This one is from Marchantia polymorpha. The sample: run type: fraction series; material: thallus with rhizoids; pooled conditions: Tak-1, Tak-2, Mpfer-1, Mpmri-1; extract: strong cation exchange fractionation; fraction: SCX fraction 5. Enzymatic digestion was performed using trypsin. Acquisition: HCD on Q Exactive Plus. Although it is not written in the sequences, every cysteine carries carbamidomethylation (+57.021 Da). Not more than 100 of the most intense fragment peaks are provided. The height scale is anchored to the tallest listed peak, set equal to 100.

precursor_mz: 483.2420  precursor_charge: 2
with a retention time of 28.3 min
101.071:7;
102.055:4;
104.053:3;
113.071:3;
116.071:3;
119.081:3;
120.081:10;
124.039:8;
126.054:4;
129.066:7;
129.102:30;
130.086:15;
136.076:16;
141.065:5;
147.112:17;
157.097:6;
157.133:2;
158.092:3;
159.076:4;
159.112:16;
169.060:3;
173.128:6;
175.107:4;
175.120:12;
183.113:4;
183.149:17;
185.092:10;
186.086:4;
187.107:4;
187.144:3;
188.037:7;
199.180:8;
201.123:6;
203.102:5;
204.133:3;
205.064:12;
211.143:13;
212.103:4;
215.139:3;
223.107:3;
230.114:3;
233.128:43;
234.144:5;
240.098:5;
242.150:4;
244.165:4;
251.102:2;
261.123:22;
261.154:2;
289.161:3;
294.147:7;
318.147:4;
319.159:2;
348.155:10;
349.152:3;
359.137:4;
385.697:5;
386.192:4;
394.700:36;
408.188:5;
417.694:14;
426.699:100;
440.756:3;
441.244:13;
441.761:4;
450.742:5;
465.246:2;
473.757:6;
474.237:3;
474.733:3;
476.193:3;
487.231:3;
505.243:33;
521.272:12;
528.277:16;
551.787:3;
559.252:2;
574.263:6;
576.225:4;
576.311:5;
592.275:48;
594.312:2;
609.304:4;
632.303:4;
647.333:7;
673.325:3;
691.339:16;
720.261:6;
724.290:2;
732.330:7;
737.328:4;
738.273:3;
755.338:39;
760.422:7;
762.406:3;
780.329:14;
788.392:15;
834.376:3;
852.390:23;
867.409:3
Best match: IPYSPNM(+15.99)K (confidence 0.99)
Mods: oxidation on M7
Formula: C43H68N10O13S
Monoisotopic mass: 964.4688 Da
Mass error: +0.7 ppm
Bond coverage: 7 of 7
Stretches of unproven order: none
Explained peaks: 104.053 [imm M]; 129.102 [y1-H2O]; 130.086 [y1-NH3]; 136.076 [imm Y]; 147.112 [y1]; 157.097 [int SP-CO]; 183.149 [a2]; 185.092 [int SP]; 211.143 [b2]; 212.103 [int PN]; 223.107 [int YS-CO]; 233.128 [int PY-CO]; 251.102 [int YS]; 261.123 [int PY]; 294.147 [y2]; 348.155 [int PYS]; 359.137 [int PNM(+15.99)]; 394.700 [y7-CH4SO^2]; 408.188 [y3]; 417.694 [y7-H2O^2]; 426.699 [y7^2]; 441.244 [y4-CH4SO]; 474.237 [p-H2O^2]; 487.231 [y4-H2O]; 505.243 [y4]; 528.277 [y5-CH4SO]; 559.252 [int PYSPN]; 574.263 [y5-H2O]; 592.275 [y5]; 691.339 [y6-CH4SO]; 737.328 [y6-H2O]; 755.338 [y6]; 788.392 [y7-CH4SO]; 834.376 [y7-H2O]; 852.390 [y7]
Further peaks fit a co-eluting peptide: GM(+15.99)LAGSLGDK/2 at m/z 482.74, with 205.064 [b2]; 318.147 [b3]; 319.159 [y3]; 647.333 [y7]; 760.422 [y8]